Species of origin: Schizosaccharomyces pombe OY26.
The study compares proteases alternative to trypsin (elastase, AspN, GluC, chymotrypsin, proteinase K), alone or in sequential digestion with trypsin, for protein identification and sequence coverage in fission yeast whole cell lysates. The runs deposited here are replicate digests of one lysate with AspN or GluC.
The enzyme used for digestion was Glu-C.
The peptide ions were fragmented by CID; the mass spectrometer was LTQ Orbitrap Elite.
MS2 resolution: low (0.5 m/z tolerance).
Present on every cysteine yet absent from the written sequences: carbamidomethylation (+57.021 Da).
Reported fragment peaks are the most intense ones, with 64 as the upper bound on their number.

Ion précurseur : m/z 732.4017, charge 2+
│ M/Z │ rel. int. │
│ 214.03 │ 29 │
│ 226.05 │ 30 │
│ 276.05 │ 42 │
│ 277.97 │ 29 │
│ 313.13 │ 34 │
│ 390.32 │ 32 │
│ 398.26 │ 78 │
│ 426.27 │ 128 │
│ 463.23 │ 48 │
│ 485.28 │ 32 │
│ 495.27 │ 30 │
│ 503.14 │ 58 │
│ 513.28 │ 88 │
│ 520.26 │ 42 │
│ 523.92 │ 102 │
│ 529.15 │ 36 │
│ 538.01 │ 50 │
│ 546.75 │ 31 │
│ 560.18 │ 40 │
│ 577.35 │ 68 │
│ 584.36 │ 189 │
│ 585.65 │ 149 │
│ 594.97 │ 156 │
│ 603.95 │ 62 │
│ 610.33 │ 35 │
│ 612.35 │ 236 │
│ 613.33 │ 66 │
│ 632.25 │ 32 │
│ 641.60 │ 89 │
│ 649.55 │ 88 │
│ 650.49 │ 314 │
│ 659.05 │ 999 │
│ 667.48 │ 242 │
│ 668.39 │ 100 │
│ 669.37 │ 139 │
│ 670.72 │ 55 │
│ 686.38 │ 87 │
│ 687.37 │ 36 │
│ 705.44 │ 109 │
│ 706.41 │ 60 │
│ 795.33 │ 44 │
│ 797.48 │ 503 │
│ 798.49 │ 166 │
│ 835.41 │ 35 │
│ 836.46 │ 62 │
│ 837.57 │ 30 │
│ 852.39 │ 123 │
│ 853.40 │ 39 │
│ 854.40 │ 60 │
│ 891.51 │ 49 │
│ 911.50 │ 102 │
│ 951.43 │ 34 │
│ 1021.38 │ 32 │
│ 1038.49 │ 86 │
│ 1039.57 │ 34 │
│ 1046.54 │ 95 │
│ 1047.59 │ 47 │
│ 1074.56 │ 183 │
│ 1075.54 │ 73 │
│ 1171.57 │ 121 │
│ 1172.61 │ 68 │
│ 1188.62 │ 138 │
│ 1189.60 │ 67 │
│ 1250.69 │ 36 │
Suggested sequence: GRVISVGKGGYNKE (confidence 0.99)
Calculated monoisotopic mass: 1462.7892 Da
Precursor error: -0.3 ppm
Share of listed intensity explained: 66%
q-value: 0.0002
Protein's organism: Schizosaccharomyces pombe
Precursor neutral mass: 1462.789 Da
Stretches of unproven order: G1-R2
Explained peaks:
214.03  b2
276.05  y2
313.13  b3
426.27  b4
485.28  a5
495.27  b5-H2O
513.28  b5
584.36  a6
594.97  b12 2+
610.33  y5
612.35  b6
613.33  b6 isotope
659.05  b13 2+
669.37  b7
795.33  y7
797.48  b8
798.49  b8 isotope
835.41  y8-NH3
836.46  b9-H2O
852.39  y8
853.40  y8 isotope
854.40  b9
911.50  b10
951.43  y9
1021.38  y10-NH3
1038.49  y10
1039.57  y10 isotope
1046.54  a11
1074.56  b11
1075.54  b11 isotope
1171.57  b12-NH3
1172.61  b12-NH3 isotope
1188.62  b12
1189.60  b12 isotope
1250.69  y12